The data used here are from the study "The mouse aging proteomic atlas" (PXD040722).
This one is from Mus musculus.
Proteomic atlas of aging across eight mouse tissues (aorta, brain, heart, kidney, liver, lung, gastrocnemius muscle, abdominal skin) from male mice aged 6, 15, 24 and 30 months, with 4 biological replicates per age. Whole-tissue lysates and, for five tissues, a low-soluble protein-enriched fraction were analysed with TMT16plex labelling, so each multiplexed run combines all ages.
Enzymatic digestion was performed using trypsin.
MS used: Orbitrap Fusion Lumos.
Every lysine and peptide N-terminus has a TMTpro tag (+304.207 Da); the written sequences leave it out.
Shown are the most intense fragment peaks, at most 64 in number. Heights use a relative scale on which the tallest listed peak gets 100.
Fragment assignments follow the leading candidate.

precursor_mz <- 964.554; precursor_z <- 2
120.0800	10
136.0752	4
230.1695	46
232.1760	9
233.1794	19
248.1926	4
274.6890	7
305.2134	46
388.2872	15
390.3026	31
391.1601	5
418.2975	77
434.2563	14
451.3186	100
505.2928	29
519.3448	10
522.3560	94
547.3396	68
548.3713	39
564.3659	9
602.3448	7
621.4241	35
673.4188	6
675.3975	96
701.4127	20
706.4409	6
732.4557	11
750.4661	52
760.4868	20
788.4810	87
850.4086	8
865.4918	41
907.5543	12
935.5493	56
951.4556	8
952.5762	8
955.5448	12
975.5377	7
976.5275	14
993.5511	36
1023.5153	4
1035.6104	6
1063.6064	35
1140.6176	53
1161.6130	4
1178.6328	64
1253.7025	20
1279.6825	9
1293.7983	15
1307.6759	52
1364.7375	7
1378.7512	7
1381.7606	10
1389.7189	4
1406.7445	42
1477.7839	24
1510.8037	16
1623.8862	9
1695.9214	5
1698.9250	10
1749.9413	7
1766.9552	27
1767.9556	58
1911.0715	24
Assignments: {"y1": 451.32, "y2": 522.36, "y3": 621.42, "y4": 750.47, "y5": 865.49, "y6": 993.55, "y7": 1140.62, "y8": 1253.70, "y9": 1381.76, "y10": 1510.80, "b1": 418.30, "b2": 547.34, "b3": 675.40, "b4": 788.48, "b5": 935.55, "b6": 1063.61, "b7": 1178.63, "b8": 1307.68, "b9": 1406.74, "b10": 1477.78, "y4-H2O": 732.46, "y6-H2O": 975.54, "y6-NH3": 976.53, "y9-NH3": 1364.74, "b7-NH3": 1161.61, "b9-NH3": 1389.72, "a1": 390.30, "a2": 519.34, "a4": 760.49, "a5": 907.55, "a6": 1035.61, "a8": 1279.68, "a9": 1378.75, "p-H2O^2": 955.54, "int. FQD": 391.16, "immonium F": 120.08, "whole tag": 305.21}
Candidate sequences:
1) LEQLFQDEVAK - 0.99
Mods: only the fixed ones
Elemental formula: C75[13C]14H144N16[15N]4O26
Intensity explained: 75%
Precursor neutral mass: 1927.093 Da
Order taken from the database: none